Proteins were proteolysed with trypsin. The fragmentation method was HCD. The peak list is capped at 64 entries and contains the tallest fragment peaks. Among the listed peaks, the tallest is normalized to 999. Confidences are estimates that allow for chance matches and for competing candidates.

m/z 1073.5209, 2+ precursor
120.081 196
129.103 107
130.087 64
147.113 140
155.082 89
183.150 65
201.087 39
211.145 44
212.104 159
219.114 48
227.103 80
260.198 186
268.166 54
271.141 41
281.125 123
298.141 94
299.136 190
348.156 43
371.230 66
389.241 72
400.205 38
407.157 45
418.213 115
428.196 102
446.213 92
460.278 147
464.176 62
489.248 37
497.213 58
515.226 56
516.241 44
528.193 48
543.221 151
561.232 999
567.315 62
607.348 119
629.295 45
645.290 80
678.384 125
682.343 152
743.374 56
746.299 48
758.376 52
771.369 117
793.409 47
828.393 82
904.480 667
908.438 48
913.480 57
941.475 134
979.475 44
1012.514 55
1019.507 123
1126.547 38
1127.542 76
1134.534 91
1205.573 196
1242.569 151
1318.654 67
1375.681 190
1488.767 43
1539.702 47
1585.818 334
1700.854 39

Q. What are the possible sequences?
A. PGGSFDPLGLADDPEAFAELK
How sure: very high, 99%

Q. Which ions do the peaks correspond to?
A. imm. F (120.081), y1-18 (129.103), y1-17 (130.087), y1 (147.113), b2 (155.082), internal-PL-28 (183.150), internal-EA (201.087), internal-PL (211.145), b3 (212.104), internal-AF (219.114), internal-PE (227.103), y2 (260.198), internal-PLG (268.166), a4 (271.141), b4-18 (281.125), internal-PEA (298.141), b4 (299.136), internal-EAF (348.156), y3-18 (371.230), y3 (389.241), internal-GSFD (407.157), b5-18 (428.196), y4 (460.278), b6-18 (543.221), b6 (561.232), internal-PLGLAD (567.315), y5 (607.348), internal-PEAFAE (645.290), y6 (678.384), a8 (743.374), b8 (771.369), y15(2+) (793.409), b9 (828.393), y8 (904.480), a10 (913.480), b10 (941.475), b11 (1012.514), y9 (1019.507), b12 (1127.542), y10 (1134.534), y11 (1205.573), b13 (1242.569), y12 (1318.654), y13 (1375.681), y14 (1488.767), b16 (1539.702), y15 (1585.818), y16 (1700.854)

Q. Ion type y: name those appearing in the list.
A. y1, y2, y3, y4, y5, y6, y8, y9, y10, y11, y12, y13, y14, y15 and y16.

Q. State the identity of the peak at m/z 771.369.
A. m/z 771.369: b8, the first 8 residues (PGGSFDPL), charge 1+.

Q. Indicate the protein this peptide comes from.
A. Chlorophyll a-b binding protein, chloroplastic (CFC21_082334, A0A9R1I6R4), residues 252 to 272; the same sequence is also encoded elsewhere (other genes: 36).